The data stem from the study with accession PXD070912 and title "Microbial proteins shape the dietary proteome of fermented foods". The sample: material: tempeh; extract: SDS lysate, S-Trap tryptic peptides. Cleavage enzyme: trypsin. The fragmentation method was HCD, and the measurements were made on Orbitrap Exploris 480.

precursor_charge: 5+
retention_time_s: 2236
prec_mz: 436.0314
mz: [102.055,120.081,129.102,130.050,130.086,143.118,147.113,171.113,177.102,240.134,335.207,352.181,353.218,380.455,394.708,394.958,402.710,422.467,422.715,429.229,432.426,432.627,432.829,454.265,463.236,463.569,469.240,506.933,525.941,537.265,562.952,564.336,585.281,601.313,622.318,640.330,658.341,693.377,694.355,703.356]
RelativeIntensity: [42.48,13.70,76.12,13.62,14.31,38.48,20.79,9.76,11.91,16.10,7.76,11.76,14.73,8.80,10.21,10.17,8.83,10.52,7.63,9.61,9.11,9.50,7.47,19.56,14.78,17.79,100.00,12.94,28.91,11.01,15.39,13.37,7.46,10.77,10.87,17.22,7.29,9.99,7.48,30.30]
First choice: EKLTEGLGFKHDQESTTKK (confidence 90%)
Elemental formula: C94H154N26O33
Calculated monoisotopic mass: 2175.1172 Da
Error: +1.6 ppm
Intensity explained: 77%
Residues the ladder does not order: E1-K2, L3-E5, G8-K10, H11-Q13, S15-K18
Assignments: a1+ at 102.06, imm F at 120.08, y1-H2O+ at 129.10, y1-NH3+ at 130.09, int(GL-CO) at 143.12, y1+ at 147.11, int(GL) at 171.11, b2-H2O+ at 240.13, b3-H2O+ at 353.22, y7-NH3++ at 402.71, precursor-H2O^5 at 432.43, precursor-NH3^5 at 432.63, precursor-NH3^5 iso1 at 432.83, b4-H2O+ at 454.27, y12+++ at 469.24, y13+++ at 506.93, y14+++ at 525.94, y9++ at 537.27, y5+ at 564.34, b5+ at 601.31, y17+++ at 640.33, b6+ at 658.34, y6+ at 693.38, y12-H2O++ at 694.36, y12++ at 703.36